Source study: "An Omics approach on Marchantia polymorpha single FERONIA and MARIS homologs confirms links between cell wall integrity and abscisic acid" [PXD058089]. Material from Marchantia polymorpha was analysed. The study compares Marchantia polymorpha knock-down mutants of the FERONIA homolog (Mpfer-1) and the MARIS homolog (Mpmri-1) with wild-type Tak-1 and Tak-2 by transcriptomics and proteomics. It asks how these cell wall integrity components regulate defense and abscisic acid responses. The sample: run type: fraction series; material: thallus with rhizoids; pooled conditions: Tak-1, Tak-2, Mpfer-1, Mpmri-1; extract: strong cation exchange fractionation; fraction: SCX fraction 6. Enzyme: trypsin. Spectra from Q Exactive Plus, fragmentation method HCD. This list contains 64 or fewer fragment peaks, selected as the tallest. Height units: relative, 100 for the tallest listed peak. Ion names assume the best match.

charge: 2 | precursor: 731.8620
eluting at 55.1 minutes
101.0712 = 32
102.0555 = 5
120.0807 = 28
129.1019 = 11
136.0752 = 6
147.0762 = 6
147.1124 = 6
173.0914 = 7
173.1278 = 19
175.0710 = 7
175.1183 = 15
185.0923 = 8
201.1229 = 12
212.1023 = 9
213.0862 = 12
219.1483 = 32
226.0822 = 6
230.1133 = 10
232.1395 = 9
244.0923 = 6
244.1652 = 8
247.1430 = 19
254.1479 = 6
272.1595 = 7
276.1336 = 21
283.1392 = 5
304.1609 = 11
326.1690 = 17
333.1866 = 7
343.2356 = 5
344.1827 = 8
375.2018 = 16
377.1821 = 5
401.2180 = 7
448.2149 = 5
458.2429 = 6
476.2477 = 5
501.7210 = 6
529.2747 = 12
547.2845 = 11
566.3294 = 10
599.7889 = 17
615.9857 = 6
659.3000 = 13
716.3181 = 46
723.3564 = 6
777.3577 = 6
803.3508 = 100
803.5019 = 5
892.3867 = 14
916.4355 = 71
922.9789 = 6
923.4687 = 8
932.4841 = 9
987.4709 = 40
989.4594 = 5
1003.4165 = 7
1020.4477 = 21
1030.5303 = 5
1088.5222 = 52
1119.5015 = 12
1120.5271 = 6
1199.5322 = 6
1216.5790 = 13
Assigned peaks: imm Q (101.07); imm E (102.06); imm F (120.08); int(TA) (173.09); int(IS-28) (173.13); y1 (175.12); int(IS) (201.12); int(QT-18) (212.10); a2 (219.15); int(QT) (230.11); b2 (247.14); int(AIS-18) (254.15); int(AIS) (272.16); int(FQ) (276.13); y2 (304.16); b3 (375.20); int(FQT) (377.18); int(FQTA) (448.21); b4-18 (458.24); b4 (476.25); b5-18 (529.27); b5 (547.28); y11-18^2+ (599.79); y5 (659.30); y6 (716.32); y7 (803.35); y8 (916.44); y9 (987.47); y10 (1088.52); y11 (1216.58)
Proposed peptide: VFQTAISGPEEER
Probability correct: 99%
Error: -0.4 ppm | Backbone bonds with an ion: 9 of 12 | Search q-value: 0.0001 | Neutral mass: 1461.709 Da